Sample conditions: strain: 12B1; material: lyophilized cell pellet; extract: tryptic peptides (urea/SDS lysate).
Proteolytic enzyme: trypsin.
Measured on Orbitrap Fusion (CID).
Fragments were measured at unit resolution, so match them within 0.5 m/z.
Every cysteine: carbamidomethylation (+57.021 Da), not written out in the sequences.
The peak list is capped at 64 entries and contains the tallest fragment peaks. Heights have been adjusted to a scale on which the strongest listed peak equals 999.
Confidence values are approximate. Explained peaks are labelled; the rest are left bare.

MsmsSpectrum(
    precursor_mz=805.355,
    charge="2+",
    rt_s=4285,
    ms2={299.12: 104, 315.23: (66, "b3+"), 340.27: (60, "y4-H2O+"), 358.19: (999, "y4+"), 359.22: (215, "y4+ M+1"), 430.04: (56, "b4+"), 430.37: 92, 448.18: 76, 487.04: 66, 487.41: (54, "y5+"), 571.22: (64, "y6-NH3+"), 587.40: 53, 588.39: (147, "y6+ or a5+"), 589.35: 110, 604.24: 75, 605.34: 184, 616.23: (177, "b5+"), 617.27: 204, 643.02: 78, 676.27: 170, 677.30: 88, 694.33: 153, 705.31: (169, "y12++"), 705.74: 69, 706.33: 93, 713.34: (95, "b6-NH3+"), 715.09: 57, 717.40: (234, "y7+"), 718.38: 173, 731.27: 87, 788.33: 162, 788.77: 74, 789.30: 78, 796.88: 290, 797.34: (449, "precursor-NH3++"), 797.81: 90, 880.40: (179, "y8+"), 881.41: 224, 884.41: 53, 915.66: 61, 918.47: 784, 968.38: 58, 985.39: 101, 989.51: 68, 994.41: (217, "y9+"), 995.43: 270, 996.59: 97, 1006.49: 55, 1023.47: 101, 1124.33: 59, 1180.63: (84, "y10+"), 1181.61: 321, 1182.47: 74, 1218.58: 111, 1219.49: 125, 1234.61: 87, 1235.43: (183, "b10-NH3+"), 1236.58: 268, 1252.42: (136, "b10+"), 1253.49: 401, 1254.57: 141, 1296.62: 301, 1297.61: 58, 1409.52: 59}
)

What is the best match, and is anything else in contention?
1. SNLDWNYETEPGGK (99%)